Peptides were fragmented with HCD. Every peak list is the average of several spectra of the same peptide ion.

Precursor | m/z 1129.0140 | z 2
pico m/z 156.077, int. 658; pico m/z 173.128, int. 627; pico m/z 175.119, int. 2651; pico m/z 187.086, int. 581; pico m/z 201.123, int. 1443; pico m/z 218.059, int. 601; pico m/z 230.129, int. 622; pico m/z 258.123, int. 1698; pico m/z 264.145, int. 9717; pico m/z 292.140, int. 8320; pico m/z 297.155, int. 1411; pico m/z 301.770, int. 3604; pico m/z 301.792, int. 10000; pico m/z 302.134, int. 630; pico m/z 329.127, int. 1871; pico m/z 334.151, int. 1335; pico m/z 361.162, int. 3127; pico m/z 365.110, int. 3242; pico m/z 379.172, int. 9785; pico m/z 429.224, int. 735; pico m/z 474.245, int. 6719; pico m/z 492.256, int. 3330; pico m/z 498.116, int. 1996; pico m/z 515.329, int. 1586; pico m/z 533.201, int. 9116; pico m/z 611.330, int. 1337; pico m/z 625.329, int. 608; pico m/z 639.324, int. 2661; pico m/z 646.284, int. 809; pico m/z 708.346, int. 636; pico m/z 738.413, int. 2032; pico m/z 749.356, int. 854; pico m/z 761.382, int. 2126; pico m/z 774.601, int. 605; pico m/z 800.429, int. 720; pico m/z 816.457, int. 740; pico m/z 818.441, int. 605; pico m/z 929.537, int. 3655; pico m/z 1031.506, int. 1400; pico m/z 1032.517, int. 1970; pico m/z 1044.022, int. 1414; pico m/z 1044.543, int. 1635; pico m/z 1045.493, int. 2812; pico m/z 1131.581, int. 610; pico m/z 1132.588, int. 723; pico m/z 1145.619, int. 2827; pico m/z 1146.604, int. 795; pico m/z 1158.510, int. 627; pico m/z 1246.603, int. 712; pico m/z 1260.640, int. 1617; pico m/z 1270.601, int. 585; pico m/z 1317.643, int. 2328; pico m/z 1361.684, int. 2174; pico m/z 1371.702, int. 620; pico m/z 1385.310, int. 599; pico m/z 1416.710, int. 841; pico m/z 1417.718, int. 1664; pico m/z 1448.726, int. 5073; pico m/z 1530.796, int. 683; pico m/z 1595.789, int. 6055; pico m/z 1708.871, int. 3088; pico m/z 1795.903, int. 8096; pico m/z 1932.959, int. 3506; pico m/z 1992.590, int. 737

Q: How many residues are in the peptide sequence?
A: It has 19 residues.

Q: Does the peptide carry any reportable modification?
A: Yes, the peptide has oxidation on M1 and phosphorylation on H3.

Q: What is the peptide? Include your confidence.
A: M(ox)PH(ph)SLFSTDTDLTAENLLR
Probability correct: 99%
Not ruled out: none

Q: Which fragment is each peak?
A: 175.12 y1+; 302.13 int TAE; 515.33 y4+; 816.46 y7+; 929.54 y8+; 1145.62 y10+; 1146.60 y10+ iso1; 1260.64 y11+; 1361.68 y12+; 1448.73 y13+; 1595.79 y14+; 1708.87 y15+; 1795.90 y16+

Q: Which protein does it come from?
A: Diaminopimelate decarboxylase (lysA, P00861), residues 1 to 19.